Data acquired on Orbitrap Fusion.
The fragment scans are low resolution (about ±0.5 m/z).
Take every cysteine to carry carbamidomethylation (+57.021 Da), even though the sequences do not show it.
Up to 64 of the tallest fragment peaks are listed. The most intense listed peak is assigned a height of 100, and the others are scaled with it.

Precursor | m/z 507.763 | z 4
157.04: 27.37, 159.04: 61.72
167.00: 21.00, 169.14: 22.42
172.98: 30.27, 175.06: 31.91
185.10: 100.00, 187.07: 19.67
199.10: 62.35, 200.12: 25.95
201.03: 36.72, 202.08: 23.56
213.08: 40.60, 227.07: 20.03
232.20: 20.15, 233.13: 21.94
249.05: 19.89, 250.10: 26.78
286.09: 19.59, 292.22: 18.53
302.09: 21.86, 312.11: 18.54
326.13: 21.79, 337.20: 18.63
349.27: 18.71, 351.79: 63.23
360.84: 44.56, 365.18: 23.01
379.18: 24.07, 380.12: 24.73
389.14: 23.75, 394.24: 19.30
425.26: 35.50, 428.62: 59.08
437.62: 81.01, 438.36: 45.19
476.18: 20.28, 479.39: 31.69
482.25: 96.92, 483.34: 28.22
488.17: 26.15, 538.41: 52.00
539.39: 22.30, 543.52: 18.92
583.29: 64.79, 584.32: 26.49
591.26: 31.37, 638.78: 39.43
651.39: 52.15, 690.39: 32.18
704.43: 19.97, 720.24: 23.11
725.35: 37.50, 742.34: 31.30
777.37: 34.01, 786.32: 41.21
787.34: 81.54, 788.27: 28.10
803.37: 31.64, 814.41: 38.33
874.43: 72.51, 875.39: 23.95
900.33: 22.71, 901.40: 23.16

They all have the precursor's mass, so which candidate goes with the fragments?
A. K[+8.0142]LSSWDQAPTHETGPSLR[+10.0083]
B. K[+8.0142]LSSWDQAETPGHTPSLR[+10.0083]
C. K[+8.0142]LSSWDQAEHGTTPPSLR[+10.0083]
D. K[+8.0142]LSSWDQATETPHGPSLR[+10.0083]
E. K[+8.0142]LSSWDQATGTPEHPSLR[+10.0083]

K[+8.0142]LSSWDQAETPGHTPSLR[+10.0083], choice B.

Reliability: 99%
Annotated peaks: 159.04 is immonium W, 169.14 is b3++, 185.10 is y1, 232.20 is b2-H2O, 233.13 is b2-NH3, 250.10 is b2, 292.22 is y5++, 326.13 is y9+++, 337.20 is b3, 360.84 is y6++, 389.14 is y7++, 482.25 is y4, 483.34 is y4 isotope, 488.17 is y9++, 583.29 is y5, 584.32 is y5 isotope, 720.24 is y6, 725.35 is b6, 777.37 is y7, 803.37 is y14++, 874.43 is y8, 875.39 is y8 isotope